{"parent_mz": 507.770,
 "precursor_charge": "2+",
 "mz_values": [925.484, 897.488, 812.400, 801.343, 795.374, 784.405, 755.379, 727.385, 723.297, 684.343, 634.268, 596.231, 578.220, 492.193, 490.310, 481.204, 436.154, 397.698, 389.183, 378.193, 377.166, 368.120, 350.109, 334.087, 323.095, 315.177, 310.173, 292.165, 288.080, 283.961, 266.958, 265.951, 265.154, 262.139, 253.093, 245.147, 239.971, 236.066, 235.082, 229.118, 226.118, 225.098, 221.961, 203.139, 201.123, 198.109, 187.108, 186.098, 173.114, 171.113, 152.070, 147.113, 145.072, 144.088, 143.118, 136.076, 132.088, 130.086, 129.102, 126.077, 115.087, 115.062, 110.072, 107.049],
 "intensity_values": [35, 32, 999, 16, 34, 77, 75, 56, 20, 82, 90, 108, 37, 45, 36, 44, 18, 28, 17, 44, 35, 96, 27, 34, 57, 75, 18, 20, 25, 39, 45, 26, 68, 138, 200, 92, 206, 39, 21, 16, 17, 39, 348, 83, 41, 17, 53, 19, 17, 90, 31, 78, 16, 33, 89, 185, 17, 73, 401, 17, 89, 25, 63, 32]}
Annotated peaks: 203.139: y2+, 315.177: b3+, 378.193: b8++, 397.698: b9-H2O++, 684.343: b7+, 727.385: a8+, 755.379: b8+, 784.405: a9+, 795.374: b9-NH3+, 812.400: b9+, 897.488: a10+, 925.484: b10+
Candidates, best first:
- TGRPGTNAGLA, 0.98
Modifications: none | Molecular formula: C41H71N15O15 | Theoretical neutral mass: 1013.5254 Da | Intensity explained: 32% | Backbone bonds with an ion: 5 of 10 | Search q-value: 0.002 | Protein: Phycobilisome 7.8 kDa linker polypeptide, allophycocyanin-associated, core (apcC, Q01950) | Organism: Synechocystis sp. | Observed mass: 1013.525 Da

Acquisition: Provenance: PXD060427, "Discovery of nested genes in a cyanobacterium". Sample origin: Synechocystis sp. PCC 6803. High-density culture, rhamnose induction 24 h, bead lysis, DDM solubilisation, anti-FLAG M2 co-IP, FLAG peptide elution; Lys-C/trypsin digestion, StageTip cleanup; EASY-nLC 1200 C18 36 min gradient, Q Exactive HF DDA top7 HCD. The sample: strain: PCC 6803 wild type; material: cells; genotype: wild type carrying rhamnose-inducible FLAG-tagged protein plasmid; medium: CD medium, high-density cultivation; time: 24 h after rhamnose induction; extract: anti-FLAG co-immunoprecipitation eluate. Digested with trypsin. Mass spectrometer: Q Exactive HF. Fragment m/z values are singly charged equivalents where a charge could be assigned, and as recorded otherwise.